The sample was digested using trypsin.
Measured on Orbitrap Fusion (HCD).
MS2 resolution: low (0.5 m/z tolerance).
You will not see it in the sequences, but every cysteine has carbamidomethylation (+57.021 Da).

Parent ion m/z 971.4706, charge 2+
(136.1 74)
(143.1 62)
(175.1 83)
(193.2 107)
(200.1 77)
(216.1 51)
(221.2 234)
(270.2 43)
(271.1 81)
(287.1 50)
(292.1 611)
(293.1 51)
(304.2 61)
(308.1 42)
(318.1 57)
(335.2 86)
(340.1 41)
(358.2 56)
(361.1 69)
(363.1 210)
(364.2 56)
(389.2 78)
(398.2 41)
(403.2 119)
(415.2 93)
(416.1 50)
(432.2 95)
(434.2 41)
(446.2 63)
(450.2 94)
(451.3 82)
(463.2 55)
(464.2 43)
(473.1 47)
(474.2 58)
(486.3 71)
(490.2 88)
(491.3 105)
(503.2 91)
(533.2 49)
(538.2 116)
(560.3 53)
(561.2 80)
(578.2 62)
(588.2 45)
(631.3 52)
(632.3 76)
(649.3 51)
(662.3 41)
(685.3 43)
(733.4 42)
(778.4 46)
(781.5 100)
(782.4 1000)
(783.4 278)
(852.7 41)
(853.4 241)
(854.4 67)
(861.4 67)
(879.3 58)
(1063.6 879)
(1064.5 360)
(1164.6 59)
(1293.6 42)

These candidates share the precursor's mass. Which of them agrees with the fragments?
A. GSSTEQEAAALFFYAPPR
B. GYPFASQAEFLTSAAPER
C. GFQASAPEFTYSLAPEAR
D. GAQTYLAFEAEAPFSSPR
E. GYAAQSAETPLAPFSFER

GYAAQSAETPLAPFSFER, candidate E.

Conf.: 99%
Peak labels: 136.1 [Imm-Y], 175.1 [y1], 193.2 [a2], 221.2 [b2], 287.1 [y2-NH3], 292.1 [b3], 304.2 [y2], 335.2 [a4], 363.1 [b4], 364.2 [b4 M+1], 434.2 [y3-NH3], 463.2 [a5], 473.1 [b5-H2O], 474.2 [b5-NH3], 491.3 [b5], 538.2 [y4], 560.3 [b6-H2O], 561.2 [b6-NH3], 578.2 [b6], 631.3 [b7-H2O], 632.3 [b7-NH3], 649.3 [b7], 685.3 [y5], 778.4 [b8], 781.5 [y14-H2O^2], 782.4 [y6], 783.4 [y6 M+1], 853.4 [y7], 854.4 [y7 M+1], 861.4 [b9-H2O], 879.3 [b9], 1063.6 [y9], 1064.5 [y9 M+1], 1164.6 [y10], 1293.6 [y11]